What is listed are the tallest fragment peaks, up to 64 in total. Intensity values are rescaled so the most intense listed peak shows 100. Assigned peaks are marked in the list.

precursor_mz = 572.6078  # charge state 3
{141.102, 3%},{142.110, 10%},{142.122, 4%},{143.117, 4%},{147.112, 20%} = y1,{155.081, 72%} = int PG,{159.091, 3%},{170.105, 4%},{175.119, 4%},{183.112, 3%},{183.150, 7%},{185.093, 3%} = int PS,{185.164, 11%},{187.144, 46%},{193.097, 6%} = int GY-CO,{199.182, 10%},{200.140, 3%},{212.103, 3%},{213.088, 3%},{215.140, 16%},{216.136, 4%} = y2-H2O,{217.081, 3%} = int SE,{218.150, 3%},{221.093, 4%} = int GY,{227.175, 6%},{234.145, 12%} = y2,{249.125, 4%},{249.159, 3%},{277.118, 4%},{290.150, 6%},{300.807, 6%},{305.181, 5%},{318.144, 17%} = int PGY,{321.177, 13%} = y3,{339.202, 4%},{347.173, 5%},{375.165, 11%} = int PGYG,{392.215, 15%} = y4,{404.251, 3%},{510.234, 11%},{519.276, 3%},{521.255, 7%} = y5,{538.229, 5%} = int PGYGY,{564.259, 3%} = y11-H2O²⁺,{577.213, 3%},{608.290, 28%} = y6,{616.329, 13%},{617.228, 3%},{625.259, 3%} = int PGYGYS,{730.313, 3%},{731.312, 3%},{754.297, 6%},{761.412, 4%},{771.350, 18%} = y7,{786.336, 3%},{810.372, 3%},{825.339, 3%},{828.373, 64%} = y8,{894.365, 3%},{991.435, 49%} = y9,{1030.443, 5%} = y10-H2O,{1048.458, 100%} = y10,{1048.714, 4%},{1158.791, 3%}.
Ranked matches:
  IC[Carbamidomethyl]PSIPGYGYSEASSK [0.85]
Modifications: carbamidomethylation on C2
Intensity explained: 65%
Cleavages seen: 10 of 15
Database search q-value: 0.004
Protein: Epoxide hydrolase 1 (Ephx1, P07687)
Protein positions: 181-196
Observed mass: 1714.802 Da

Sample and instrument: The material is from Rattus norvegicus. The sample: strain: Sprague-Dawley; material: liver; treatment: disulfiram; dose: 100 mg/kg body weight; medium: standard diet; time: 12 weeks. Proteins were cut into peptides with trypsin. Tandem mass spectra were obtained on Q Exactive by means of HCD fragmentation.